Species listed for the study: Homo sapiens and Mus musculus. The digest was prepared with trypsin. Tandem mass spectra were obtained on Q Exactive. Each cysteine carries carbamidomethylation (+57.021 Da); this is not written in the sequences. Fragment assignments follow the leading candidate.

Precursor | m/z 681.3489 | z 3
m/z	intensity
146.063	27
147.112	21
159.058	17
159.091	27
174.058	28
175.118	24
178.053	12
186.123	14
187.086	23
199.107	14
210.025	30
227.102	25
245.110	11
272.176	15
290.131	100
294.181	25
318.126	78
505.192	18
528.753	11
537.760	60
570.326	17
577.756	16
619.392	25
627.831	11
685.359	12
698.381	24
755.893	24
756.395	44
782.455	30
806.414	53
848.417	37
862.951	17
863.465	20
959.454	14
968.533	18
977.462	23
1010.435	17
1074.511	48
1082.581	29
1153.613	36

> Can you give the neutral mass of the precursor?
2041.025 Da, i.e. (m/z − 1.00728) × 3.

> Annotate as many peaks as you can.
175.12 -> y1+ | 619.39 -> y5+ | 782.46 -> y6+ | 968.53 -> y7+ | 1082.58 -> y8+ | 1153.61 -> y9+ | 698.38 -> y12++ | 755.89 -> y13++ | 806.41 -> y14++ | 862.95 -> y15++ | 318.13 -> b2+ | 1074.51 -> b10+ | 537.76 -> b10++ | 528.75 -> b10-H2O++ | 290.13 -> a2+ | 186.12 -> internal GK | 159.09 -> imm W | 756.40 -> y13++ isotope

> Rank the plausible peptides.
MWITN[Deamidated]GGKANWYFLLAR - 0.99

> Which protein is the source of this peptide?
Medium-chain specific acyl-CoA dehydrogenase, mitochondrial (ACADM, P11310, Homo sapiens), residues 190 to 206; it is shared, with other genes numbering 1.

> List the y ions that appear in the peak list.
y1, y5, y6, y7, y8, y9, y12, y13, y14 and y15.

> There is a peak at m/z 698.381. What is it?
m/z 698.381 is assigned as y12++, that is, the last 12 residues (GGKANWYFLLAR), charge 2+.

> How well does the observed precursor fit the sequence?
Error in ppm: +0.2 (calculated m/z 681.3487).